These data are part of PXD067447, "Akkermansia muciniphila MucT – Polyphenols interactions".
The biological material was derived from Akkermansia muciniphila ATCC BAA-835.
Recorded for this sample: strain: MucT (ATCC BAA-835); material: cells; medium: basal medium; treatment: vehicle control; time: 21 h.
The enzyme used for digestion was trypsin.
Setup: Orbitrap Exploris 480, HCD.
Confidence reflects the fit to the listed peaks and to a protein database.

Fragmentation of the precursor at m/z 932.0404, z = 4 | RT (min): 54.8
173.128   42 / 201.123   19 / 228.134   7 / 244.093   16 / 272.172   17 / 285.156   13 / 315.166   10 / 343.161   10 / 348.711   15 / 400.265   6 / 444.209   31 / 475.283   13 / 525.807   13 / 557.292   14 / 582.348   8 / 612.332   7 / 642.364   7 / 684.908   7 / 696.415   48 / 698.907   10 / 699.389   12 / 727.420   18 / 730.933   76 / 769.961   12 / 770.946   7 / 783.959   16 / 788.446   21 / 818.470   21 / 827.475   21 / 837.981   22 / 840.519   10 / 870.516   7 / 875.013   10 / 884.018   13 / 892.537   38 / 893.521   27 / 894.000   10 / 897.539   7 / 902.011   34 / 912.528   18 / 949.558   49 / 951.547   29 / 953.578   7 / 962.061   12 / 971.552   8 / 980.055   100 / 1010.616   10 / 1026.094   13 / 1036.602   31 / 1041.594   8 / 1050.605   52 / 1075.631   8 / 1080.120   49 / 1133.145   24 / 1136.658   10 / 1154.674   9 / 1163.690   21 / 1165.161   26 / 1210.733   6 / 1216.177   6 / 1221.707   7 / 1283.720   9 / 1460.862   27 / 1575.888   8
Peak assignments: y2 272.17, y3 400.27, y6 696.42, y6 2+ 348.71, y8 892.54, y9 949.56, y9 2+ 475.28, y10 1050.61, y10 2+ 525.81, y11 1163.69, y11 2+ 582.35, y14 1460.86, y14 2+ 730.93, y15 1575.89, y15 2+ 788.45, y16 2+ 837.98, y17 2+ 902.01, y18 2+ 951.55, y19 2+ 980.06, y20 2+ 1036.60, y21 2+ 1080.12, y22 2+ 1136.66, y23 2+ 1165.16, y24 2+ 1221.71, b2 201.12, b3 315.17, b4 444.21, b5 557.29, b9 1041.59, b10 1154.67, b11 1283.72, b11 2+ 642.36, b12 2+ 698.91, b13 2+ 727.42, b14 2+ 783.96, b15 2+ 827.48, b16 2+ 884.02, b17 2+ 912.53, b18 2+ 962.06, b19 2+ 1026.09, b20 2+ 1075.63, b21 2+ 1133.15, b15-H2O 2+ 818.47, b16-H2O 2+ 875.01, b23-H2O 2+ 1216.18, a2 173.13, int. LN 228.13, int. NE 244.09, int. GVQ 285.16, int. QVD 343.16
Top candidate: SLNEIKDKLLELGLSLGVQVDPSLLTGPVPQAKPR
Probability: 99%
Modified residues: none
Intensity explained: 89%
Cleavages seen: 24 of 34
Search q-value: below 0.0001
Taxon: Akkermansia muciniphila
Precursor neutral mass: 3724.132 Da